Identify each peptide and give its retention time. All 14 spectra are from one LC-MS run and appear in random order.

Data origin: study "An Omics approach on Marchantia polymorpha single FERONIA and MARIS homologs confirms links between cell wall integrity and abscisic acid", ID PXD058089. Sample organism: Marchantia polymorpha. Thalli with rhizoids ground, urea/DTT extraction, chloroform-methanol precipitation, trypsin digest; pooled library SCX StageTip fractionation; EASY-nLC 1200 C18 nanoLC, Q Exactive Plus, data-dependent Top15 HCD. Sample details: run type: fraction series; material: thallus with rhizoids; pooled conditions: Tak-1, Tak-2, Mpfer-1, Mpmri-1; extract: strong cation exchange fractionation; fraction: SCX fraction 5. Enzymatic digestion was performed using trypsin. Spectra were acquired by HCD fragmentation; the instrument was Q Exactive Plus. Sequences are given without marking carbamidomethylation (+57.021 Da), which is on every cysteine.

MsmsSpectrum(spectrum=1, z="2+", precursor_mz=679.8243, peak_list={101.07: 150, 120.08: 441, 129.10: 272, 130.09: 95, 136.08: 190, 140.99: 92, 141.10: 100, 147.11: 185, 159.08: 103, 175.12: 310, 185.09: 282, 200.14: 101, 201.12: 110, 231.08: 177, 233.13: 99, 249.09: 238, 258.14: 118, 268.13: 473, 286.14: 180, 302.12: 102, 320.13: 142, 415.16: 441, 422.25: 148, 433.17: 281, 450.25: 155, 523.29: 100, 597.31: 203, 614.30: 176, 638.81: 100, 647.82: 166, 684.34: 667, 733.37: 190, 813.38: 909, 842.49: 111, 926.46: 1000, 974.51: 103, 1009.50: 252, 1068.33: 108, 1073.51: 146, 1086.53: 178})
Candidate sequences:
#1 [+42.0106]-AATM[+15.9949]IESFFQR: 99%
Ion assignments:
175.12 → y1 +R
450.25 → y3 +FQ
597.31 → y4 +F
684.34 → y5 +S
813.38 → y6 +E
926.46 → y7 +I
1073.51 → y8 +M[+15.9949]
185.09 → b2 +[+42.0106]-AA
286.14 → b3 +T
433.17 → b4 +M[+15.9949]
614.30 → y10-18^2+
268.13 → b3-18
415.16 → b4-18
258.14 → a3
647.82 → precursor-64^2+
231.08 → internal-TM[+15.9949]-18
249.09 → internal-TM[+15.9949]
302.12 → internal-ATM[+15.9949]-18
320.13 → internal-ATM[+15.9949]
101.07 → imm. Q
120.08 → imm. F
Recorded at 92.7 min

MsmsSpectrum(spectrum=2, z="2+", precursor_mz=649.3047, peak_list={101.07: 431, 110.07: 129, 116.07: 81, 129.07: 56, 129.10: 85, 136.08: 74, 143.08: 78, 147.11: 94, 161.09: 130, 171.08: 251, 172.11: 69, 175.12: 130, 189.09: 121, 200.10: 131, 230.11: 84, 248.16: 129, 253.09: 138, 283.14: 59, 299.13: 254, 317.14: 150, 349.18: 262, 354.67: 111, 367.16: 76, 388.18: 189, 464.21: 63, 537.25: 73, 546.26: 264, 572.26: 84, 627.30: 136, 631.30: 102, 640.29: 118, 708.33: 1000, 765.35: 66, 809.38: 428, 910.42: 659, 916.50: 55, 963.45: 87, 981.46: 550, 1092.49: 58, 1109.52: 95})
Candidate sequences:
#1 STQATTPFDSSR: 99%
Ion assignments:
175.12 → y1 +R
349.18 → y3 +SS
464.21 → y4 +D
708.33 → y6 +PF
354.67 → y6^2+
809.38 → y7 +T
910.42 → y8 +T
981.46 → y9 +A
1109.52 → y10 +Q
189.09 → b2 +ST
317.14 → b3 +Q
388.18 → b4 +A
963.45 → y9-18
1092.49 → y10-17
546.26 → y10-18^2+
171.08 → b2-18
299.13 → b3-18
572.26 → b6-18
161.09 → a2
172.11 → internal-QA-28
200.10 → internal-QA
230.11 → internal-TQ
101.07 → imm. Q
Recorded at 35.0 min

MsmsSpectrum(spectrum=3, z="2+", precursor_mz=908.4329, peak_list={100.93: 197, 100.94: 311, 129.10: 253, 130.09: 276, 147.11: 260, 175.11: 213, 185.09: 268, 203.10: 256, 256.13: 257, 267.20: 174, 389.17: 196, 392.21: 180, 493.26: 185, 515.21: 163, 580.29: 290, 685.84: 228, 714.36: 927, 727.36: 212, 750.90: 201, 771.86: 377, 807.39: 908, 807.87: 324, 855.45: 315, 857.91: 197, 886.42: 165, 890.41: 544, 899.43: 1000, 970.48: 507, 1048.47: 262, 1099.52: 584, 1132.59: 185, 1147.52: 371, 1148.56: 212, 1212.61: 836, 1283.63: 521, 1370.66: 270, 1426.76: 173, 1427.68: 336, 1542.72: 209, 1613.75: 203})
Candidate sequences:
#1 TTADGSALEDKFSTGSTK: 99%
Ion assignments:
147.11 → y1 +K
392.21 → y4 +GST
493.26 → y5 +T
580.29 → y6 +S
727.36 → y7 +F
855.45 → y8 +K
970.48 → y9 +D
1099.52 → y10 +E
1212.61 → y11 +L
1283.63 → y12 +A
1370.66 → y13 +S
685.84 → y13^2+
1427.68 → y14 +G
714.36 → y14^2+
1542.72 → y15 +D
771.86 → y15^2+
1613.75 → y16 +A
807.39 → y16^2+
857.91 → y17^2+ +T
203.10 → b2 +TT
389.17 → b4 +AD
129.10 → y1-18
130.09 → y1-17
185.09 → b2-18
256.13 → b3-18
515.21 → b6-18
175.11 → a2
899.43 → precursor-18^2+
Recorded at 48.7 min

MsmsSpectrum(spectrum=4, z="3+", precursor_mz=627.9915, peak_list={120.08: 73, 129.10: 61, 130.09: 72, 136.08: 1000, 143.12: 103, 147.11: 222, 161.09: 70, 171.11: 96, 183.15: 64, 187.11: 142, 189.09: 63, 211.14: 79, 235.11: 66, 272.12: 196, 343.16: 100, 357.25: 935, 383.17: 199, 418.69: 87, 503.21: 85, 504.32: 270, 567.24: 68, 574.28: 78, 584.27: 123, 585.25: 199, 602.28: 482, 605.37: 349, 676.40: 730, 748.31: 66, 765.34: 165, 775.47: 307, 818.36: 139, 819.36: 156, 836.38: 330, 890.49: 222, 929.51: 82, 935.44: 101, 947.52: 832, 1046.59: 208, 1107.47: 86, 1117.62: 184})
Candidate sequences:
#1 TSAENVYAVGDVATFPLK: 99%
Ion assignments:
147.11 → y1 +K
357.25 → y3 +PL
504.32 → y4 +F
605.37 → y5 +T
676.40 → y6 +A
775.47 → y7 +V
890.49 → y8 +D
947.52 → y9 +G
1046.59 → y10 +V
1117.62 → y11 +A
189.09 → b2 +TS
503.21 → b5 +AEN
602.28 → b6 +V
765.34 → b7 +Y
836.38 → b8 +A
935.44 → b9 +V
129.10 → y1-18
130.09 → y1-17
929.51 → y9-18
584.27 → b6-18
585.25 → b6-17
748.31 → b7-17
818.36 → b8-18
819.36 → b8-17
161.09 → a2
574.28 → a6
143.12 → internal-AV-28
171.11 → internal-AV
183.15 → internal-PL-28
211.14 → internal-PL
235.11 → internal-YA
272.12 → internal-VGD
343.16 → internal-ENV
120.08 → imm. F
136.08 → imm. Y
Recorded at 83.9 min

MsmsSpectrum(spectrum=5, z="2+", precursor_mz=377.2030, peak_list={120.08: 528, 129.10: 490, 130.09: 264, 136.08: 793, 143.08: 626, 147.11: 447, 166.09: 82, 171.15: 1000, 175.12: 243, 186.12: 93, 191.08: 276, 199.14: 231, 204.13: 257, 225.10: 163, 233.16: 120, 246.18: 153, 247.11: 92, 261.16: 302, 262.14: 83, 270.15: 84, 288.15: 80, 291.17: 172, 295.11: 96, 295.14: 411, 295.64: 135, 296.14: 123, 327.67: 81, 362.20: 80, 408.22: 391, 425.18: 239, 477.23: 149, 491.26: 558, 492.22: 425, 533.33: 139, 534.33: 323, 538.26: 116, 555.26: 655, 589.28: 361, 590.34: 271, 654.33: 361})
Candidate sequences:
#1 VVM[+15.9949]FGGK: 99%
Ion assignments:
147.11 → y1 +K
204.13 → y2 +G
261.16 → y3 +G
408.22 → y4 +F
555.26 → y5 +M[+15.9949]
654.33 → y6 +V
327.67 → y6^2+
199.14 → b2 +VV
129.10 → y1-18
130.09 → y1-17
186.12 → y2-18
491.26 → y5-64
589.28 → b6-18
171.15 → a2
247.11 → internal-VM[+15.9949]
295.11 → internal-M[+15.9949]F
120.08 → imm. F
Recorded at 24.8 min

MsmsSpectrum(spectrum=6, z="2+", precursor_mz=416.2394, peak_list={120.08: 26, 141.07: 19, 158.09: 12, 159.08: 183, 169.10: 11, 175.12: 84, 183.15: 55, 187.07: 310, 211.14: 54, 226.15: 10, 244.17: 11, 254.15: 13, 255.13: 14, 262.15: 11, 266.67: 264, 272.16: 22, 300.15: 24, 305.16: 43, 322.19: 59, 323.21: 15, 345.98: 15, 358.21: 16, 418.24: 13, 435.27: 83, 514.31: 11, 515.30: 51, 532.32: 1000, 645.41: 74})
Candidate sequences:
#1 DALPLFR: 99%
Ion assignments:
175.12 → y1 +R
322.19 → y2 +F
435.27 → y3 +L
532.32 → y4 +P
266.67 → y4^2+
645.41 → y5 +L
323.21 → y5^2+
187.07 → b2 +DA
300.15 → b3 +L
158.09 → y1-17
305.16 → y2-17
418.24 → y3-17
514.31 → y4-18
515.30 → y4-17
159.08 → a2
272.16 → a3
183.15 → internal-LP-28
211.14 → internal-LP
358.21 → internal-PLF
120.08 → imm. F
Recorded at 76.2 min

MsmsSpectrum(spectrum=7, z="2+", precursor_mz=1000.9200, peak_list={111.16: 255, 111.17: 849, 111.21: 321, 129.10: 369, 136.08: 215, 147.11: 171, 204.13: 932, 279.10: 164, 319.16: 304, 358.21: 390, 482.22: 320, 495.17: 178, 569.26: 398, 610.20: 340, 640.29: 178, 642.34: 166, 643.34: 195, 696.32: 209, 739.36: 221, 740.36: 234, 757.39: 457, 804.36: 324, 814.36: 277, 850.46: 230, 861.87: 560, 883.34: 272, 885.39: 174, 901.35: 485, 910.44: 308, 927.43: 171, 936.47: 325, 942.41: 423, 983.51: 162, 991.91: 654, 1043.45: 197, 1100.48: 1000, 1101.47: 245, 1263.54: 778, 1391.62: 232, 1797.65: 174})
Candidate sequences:
#1 YDDTDKYGTGASSASYDGK: 99%
Ion assignments:
147.11 → y1 +K
204.13 → y2 +G
319.16 → y3 +D
482.22 → y4 +Y
569.26 → y5 +S
640.29 → y6 +A
814.36 → y8 +SS
885.39 → y9 +A
942.41 → y10 +G
1043.45 → y11 +T
1100.48 → y12 +G
1263.54 → y13 +Y
1391.62 → y14 +K
696.32 → y14^2+
804.36 → y16^2+ +TD
861.87 → y17^2+ +D
279.10 → b2 +YD
495.17 → b4 +DT
610.20 → b5 +D
901.35 → b7 +KY
129.10 → y1-18
883.34 → b7-18
991.91 → precursor-18^2+
136.08 → imm. Y
Recorded at 36.3 min

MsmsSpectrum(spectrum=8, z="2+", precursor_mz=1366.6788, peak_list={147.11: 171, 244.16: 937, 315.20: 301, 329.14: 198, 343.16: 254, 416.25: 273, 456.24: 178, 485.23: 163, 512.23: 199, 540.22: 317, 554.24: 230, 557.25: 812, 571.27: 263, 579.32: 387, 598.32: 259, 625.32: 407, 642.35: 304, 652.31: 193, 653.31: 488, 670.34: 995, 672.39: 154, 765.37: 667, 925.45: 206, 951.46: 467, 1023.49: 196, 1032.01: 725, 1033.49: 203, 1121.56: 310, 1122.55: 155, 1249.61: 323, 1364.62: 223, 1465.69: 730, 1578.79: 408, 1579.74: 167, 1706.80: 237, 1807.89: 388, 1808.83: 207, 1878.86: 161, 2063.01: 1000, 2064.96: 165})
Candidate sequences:
#1 LDVDNLPSATQITDQGLWGEYTAPK: 99%
Ion assignments:
147.11 → y1 +K
244.16 → y2 +P
315.20 → y3 +A
416.25 → y4 +T
579.32 → y5 +Y
765.37 → y7 +GE
951.46 → y8 +W
1121.56 → y10 +GL
1249.61 → y11 +Q
1465.69 → y13 +TD
1578.79 → y14 +I
1807.89 → y16 +TQ
2063.01 → y19 +PSA
1032.01 → y19^2+
557.25 → b5
670.34 → b6 +L
925.45 → b9 +PSA
1023.49 → y19-17^2+
540.22 → b5-17
653.31 → b6-17
642.35 → a6
329.14 → internal-VDN
343.16 → internal-DNL
485.23 → internal-PSATQ
598.32 → internal-PSATQI
Recorded at 90.7 min

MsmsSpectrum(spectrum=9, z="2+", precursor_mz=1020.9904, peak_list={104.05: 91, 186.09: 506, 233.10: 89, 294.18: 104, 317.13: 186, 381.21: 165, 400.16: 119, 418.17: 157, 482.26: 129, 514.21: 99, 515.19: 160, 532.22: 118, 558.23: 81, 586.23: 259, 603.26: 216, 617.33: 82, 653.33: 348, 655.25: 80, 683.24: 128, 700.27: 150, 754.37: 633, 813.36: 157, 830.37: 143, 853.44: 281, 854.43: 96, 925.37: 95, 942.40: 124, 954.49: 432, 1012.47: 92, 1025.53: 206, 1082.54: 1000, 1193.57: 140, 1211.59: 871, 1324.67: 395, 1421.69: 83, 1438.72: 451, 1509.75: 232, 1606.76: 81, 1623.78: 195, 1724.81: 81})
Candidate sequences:
#1 ANMTNANLEGATVTGNTSFK: 99%
Ion assignments:
294.18 → y2 +FK
381.21 → y3 +S
482.26 → y4 +T
653.33 → y6 +GN
754.37 → y7 +T
853.44 → y8 +V
954.49 → y9 +T
1025.53 → y10 +A
1082.54 → y11 +G
1211.59 → y12 +E
1324.67 → y13 +L
1438.72 → y14 +N
1509.75 → y15 +A
1623.78 → y16 +N
186.09 → b2 +AN
317.13 → b3 +M
418.17 → b4 +T
532.22 → b5 +N
603.26 → b6 +A
830.37 → b8 +NL
1193.57 → y12-18
1421.69 → y14-17
1606.76 → y16-17
400.16 → b4-18
514.21 → b5-18
515.19 → b5-17
586.23 → b6-17
700.27 → b7-17
813.36 → b8-17
942.40 → b9-17
1012.47 → precursor-17^2+
233.10 → internal-MT
104.05 → imm. M
Recorded at 66.3 min

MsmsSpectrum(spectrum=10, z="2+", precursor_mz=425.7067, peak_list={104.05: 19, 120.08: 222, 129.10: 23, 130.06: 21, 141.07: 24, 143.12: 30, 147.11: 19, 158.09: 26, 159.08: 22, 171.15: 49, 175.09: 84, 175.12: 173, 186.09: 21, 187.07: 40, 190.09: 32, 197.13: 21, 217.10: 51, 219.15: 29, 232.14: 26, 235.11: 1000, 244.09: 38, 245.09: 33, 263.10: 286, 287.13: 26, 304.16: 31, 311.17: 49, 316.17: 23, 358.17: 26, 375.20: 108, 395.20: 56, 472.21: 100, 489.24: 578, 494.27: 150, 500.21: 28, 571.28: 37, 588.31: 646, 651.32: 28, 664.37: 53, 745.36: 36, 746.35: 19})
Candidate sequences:
#1 DFVNAER: 99%
Ion assignments:
175.12 → y1 +R
304.16 → y2 +E
375.20 → y3 +A
489.24 → y4 +N
588.31 → y5 +V
263.10 → b2 +DF
158.09 → y1-17
287.13 → y2-17
358.17 → y3-17
472.21 → y4-17
571.28 → y5-17
245.09 → b2-18
235.11 → a2
186.09 → internal-NA
120.08 → imm. F
Further peaks fit a co-eluting peptide: ADGIVYGR, 2+, precursor 425.72. Ions: b2 187.07, y2 232.14, b3 244.09, y3 395.20, y4 494.27, y6 664.37
Recorded at 30.8 min

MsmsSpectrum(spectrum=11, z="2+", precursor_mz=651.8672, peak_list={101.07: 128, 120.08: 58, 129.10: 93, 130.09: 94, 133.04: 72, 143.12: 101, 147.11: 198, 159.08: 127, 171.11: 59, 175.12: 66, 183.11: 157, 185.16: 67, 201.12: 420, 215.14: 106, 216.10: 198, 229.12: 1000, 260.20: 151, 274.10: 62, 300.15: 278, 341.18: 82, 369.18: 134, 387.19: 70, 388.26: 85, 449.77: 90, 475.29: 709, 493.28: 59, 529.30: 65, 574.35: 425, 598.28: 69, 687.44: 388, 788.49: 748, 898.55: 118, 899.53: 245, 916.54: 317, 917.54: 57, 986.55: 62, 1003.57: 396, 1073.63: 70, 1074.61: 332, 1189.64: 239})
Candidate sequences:
#1 LDASQTLVSQLK: 99%
Ion assignments:
147.11 → y1 +K
260.20 → y2 +L
388.26 → y3 +Q
475.29 → y4 +S
574.35 → y5 +V
687.44 → y6 +L
788.49 → y7 +T
916.54 → y8 +Q
1003.57 → y9 +S
1074.61 → y10 +A
1189.64 → y11 +D
229.12 → b2 +LD
300.15 → b3 +A
387.19 → b4 +S
129.10 → y1-18
130.09 → y1-17
449.77 → y8-18^2+
986.55 → y9-17
493.28 → y9-18^2+
529.30 → y10-17^2+
369.18 → b4-18
598.28 → b6-18
201.12 → a2
159.08 → internal-AS
215.14 → internal-TL
216.10 → internal-SQ
274.10 → internal-DAS
101.07 → imm. Q
Recorded at 72.9 min

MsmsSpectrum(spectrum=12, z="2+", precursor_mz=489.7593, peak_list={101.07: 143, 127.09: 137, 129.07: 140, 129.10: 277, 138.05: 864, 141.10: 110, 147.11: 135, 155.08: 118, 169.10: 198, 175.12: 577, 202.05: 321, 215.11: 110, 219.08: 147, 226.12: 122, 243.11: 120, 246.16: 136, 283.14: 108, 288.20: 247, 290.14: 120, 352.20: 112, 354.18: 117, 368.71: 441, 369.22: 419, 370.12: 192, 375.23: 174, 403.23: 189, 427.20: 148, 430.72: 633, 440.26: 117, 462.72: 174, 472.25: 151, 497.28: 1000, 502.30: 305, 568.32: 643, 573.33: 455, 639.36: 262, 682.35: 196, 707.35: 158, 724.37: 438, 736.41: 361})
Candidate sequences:
#1 GAGGPAAGAPPR: 99%
Ion assignments:
175.12 → y1 +R
369.22 → y3 +PP
440.26 → y4 +A
497.28 → y5 +G
568.32 → y6 +A
639.36 → y7 +A
736.41 → y8 +P
368.71 → y8^2+
129.07 → b2 +GA
243.11 → b4 +GG
707.35 → b10
352.20 → y3-17
101.07 → a2
215.11 → a4
127.09 → internal-GP-28
141.10 → internal-PA-28
155.08 → internal-GP
169.10 → internal-PA
226.12 → internal-GPA
283.14 → internal-AGGP
Recorded at 16.8 min

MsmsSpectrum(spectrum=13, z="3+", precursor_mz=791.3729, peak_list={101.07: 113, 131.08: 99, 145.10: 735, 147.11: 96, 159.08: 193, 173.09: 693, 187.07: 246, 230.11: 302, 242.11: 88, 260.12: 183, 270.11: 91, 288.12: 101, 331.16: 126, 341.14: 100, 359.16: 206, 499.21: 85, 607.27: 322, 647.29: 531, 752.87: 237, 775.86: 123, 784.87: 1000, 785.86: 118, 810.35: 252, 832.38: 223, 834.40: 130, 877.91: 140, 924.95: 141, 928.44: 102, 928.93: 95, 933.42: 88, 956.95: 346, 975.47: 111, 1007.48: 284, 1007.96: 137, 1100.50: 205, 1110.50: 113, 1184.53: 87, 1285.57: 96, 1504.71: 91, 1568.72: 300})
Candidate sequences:
#1 TAGETGTSVPSVTHNTPQPEM[+15.9949]SK: 99%
Ion assignments:
147.11 → y1 +K
607.27 → y5
832.38 → y7 +PQ
933.42 → y8 +T
1184.53 → y10 +HN
1285.57 → y11 +T
1568.72 → y14 +PSV
784.87 → y14^2+
834.40 → y15^2+ +V
877.91 → y16^2+ +S
928.44 → y17^2+ +T
956.95 → y18^2+ +G
1007.48 → y19^2+ +T
1100.50 → y21^2+ +GE
173.09 → b2 +TA
230.11 → b3 +G
359.16 → b4 +E
752.87 → y14-64^2+
775.86 → y14-18^2+
924.95 → y18-64^2+
341.14 → b4-18
499.21 → b6-18
145.10 → a2
331.16 → a4
131.08 → internal-TG-28
159.08 → internal-TG
187.07 → internal-GE
242.11 → internal-TGT-18
260.12 → internal-TGT
270.11 → internal-GET-18
288.12 → internal-GET
101.07 → imm. Q
Recorded at 41.1 min

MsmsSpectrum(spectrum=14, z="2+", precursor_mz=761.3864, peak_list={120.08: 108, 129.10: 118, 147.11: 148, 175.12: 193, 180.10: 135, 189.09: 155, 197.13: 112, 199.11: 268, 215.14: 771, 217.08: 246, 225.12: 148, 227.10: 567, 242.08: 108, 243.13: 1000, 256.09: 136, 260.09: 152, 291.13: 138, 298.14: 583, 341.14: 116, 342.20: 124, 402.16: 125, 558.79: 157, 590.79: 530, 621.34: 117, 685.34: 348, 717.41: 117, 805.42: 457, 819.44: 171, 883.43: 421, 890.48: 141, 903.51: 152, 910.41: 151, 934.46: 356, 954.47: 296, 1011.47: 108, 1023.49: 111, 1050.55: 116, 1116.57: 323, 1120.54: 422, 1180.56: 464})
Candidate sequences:
#1 EIVPEAPTPFFM[+15.9949]K: 99%
Ion assignments:
147.11 → y1 +K
685.34 → y5
883.43 → y7 +PT
954.47 → y8 +A
1180.56 → y10 +PE
590.79 → y10^2+
243.13 → b2 +EI
342.20 → b3 +V
129.10 → y1-18
621.34 → y5-64
819.44 → y7-64
890.48 → y8-64
1116.57 → y10-64
558.79 → y10-64^2+
225.12 → b2-18
215.14 → a2
197.13 → internal-VP
199.11 → internal-PT
227.10 → internal-PE
298.14 → internal-PEA
120.08 → imm. F
Recorded at 81.8 min